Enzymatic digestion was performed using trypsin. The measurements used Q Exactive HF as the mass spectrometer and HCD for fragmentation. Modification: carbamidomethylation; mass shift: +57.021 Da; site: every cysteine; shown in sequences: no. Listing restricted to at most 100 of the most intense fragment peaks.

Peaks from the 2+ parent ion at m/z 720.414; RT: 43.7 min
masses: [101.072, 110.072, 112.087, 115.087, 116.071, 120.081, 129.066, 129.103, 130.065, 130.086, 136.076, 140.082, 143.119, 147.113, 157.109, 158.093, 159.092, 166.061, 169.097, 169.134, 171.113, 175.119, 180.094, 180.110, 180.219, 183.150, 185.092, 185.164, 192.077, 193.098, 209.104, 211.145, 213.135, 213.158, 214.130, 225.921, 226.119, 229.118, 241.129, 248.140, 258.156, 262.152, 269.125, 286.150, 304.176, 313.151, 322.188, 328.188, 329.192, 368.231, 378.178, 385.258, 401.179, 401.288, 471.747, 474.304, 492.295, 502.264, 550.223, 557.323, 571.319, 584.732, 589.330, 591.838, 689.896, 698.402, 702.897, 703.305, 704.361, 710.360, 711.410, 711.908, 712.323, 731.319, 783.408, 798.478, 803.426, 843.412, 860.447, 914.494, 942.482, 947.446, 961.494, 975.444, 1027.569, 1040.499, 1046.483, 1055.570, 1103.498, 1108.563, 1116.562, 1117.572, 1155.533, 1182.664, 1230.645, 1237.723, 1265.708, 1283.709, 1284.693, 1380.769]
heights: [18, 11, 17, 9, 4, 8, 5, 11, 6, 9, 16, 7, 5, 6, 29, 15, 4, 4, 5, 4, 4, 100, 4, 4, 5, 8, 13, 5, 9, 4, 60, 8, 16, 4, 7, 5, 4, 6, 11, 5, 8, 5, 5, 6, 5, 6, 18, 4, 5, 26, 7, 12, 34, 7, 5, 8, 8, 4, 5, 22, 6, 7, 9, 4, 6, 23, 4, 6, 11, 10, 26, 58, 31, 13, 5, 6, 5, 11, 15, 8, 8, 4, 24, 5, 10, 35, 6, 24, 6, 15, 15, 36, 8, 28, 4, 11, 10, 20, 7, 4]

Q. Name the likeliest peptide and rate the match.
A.
1) RTPGMVSNVLPLR, 99%

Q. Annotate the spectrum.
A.
ion	m/z
Imm-R-NH3	112.09
y1-H2O	157.11
y1-NH3	158.09
y1	175.12
b2-NH3	241.13
b2	258.16
y3-NH3	368.23
y3	385.26
b9^2	471.75
y11^2	591.84
precursor-H2O^2	711.41
precursor-NH3^2	711.91
y7	798.48
b8	843.41
a9	914.49
b9	942.48
a10	1027.57
b10	1055.57
y11	1182.66
b12	1265.71
y12	1283.71
Another precursor seems to contribute: REDGSWPFAGYR/2 at m/z 720.84, with b2 286.15, b3 401.18, y6 710.36, y9 1040.50, b10 1103.50